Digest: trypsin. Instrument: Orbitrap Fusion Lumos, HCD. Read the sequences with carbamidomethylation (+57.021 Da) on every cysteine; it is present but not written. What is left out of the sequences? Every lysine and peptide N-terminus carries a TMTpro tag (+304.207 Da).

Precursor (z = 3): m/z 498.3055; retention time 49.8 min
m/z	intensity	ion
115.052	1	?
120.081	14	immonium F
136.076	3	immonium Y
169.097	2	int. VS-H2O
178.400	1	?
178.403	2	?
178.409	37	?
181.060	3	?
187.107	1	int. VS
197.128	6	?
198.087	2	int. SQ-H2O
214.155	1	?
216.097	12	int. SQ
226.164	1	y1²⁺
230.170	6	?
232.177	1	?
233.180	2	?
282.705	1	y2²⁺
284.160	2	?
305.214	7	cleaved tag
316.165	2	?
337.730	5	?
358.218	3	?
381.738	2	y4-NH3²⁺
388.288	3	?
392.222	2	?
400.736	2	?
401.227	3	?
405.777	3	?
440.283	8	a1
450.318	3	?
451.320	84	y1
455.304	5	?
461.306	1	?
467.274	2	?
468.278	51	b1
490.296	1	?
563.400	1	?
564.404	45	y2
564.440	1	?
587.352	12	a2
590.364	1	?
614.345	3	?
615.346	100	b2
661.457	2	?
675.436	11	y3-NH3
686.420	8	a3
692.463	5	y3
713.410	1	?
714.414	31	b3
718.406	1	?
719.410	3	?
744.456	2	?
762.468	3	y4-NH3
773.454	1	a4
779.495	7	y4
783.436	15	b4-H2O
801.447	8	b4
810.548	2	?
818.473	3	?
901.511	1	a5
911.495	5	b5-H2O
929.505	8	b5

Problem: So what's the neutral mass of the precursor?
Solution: First m/z − 1.00728, then × 3: 1491.895 Da.

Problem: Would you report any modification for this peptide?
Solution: Modifications to report: none.

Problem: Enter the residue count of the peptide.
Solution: Length: 7 residues.

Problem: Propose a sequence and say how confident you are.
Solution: YFVSQLK, 0.99

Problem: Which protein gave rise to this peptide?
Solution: Large ribosomal subunit protein eL20 (RPL18A, Q02543), residues 46 to 52.

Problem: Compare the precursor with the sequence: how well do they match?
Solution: Error in ppm: 0.0 (calculated m/z 498.3055).

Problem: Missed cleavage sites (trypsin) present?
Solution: Count: 0.